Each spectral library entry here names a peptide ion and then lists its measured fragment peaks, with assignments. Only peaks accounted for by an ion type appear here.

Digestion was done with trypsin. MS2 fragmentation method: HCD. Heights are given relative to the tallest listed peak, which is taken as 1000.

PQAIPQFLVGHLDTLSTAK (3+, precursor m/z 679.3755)
110.072/145 (imm. H)
120.081/245 (imm. F)
129.102/153 (y1-H2O)
130.087/104 (y1-NH3)
147.113/163 (y1)
167.093/31 (internal-GH-CO)
172.108/37 (internal-QA-CO)
195.089/43 (internal-GH)
198.124/238 (a2)
200.104/106 (internal-QA)
200.139/35 (y2-H2O)
218.150/108 (y2)
226.119/1000 (b2)
233.165/24 (internal-FL-CO)
261.160/26 (internal-FL)
297.156/765 (b3)
313.188/63 (internal-QAI)
319.199/73 (y3)
373.188/290 (internal-PQF)
382.246/141 (a4)
393.215/28 (b4-NH3)
406.229/82 (y4)
407.238/26 (internal-LVGH)
410.241/198 (b4)
486.272/170 (internal-IPQF)
493.271/54 (y9(2+))
519.314/34 (y5)
521.783/36 (y10(2+))
585.342/62 (internal-PQFLV)
620.363/94 (y6)
635.353/100 (b6)
701.392/52 (y13(2+))
735.389/110 (y7)
756.910/30 (y14-NH3(2+))
782.422/87 (b7)
804.948/27 (y15-H2O(2+))
805.444/34 (y15-H2O(2+) 13C)
813.948/261 (y15(2+))
848.474/147 (y8)
985.535/104 (y9)
1042.556/338 (y10)
1141.623/189 (y11)
1254.705/94 (y12)
1401.778/94 (y13)
1626.899/51 (y15)
Confidence: very strong

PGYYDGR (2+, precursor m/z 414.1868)
112.087/215 (imm. R-NH3)
127.087/160 (a2)
136.076/616 (imm. Y)
155.082/499 (b2)
158.093/333 (y1-NH3)
175.119/816 (y1)
232.141/827 (y2)
347.169/159 (y3)
510.228/166 (y4)
673.295/306 (y5)
730.316/1000 (y6)
Confidence: very strong